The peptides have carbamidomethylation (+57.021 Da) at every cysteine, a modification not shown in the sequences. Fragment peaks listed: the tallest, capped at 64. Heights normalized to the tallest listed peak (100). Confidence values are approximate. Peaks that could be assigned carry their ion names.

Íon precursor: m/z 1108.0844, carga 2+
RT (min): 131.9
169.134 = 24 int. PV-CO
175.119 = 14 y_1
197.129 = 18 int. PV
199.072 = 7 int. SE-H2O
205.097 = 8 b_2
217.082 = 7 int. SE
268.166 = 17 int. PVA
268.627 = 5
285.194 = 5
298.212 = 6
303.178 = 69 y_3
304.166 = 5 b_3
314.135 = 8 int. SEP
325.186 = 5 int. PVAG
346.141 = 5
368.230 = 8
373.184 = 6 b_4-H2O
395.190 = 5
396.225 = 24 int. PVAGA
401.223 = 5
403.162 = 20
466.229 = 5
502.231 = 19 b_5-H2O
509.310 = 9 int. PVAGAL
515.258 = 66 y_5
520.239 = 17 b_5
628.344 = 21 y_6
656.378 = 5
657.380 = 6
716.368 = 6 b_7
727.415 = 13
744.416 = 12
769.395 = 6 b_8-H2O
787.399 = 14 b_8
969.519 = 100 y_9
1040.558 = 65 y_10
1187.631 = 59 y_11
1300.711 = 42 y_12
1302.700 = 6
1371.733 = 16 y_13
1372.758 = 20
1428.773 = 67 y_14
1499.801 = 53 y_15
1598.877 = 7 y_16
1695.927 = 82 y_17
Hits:
#1 FGVSEPVAGALFAPMLLPDGAR [near certain, 99%]
Modified residues: none
Chemical formula: C102H159N25O28S
Theoretical neutral mass: 2214.1507 Da
Measured neutral mass: 2214.154 Da

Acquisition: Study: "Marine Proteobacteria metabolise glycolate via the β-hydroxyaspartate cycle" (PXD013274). Origin (species): Paracoccus denitrificans PD1222. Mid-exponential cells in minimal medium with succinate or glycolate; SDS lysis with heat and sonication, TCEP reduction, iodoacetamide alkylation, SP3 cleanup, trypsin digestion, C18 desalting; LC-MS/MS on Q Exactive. Sample conditions: strain: PD1222; material: cells; time: mid-exponential phase; extract: SDS lysate, tryptic peptides (SP3). Enzymatic digestion was performed using trypsin. Measured on Q Exactive.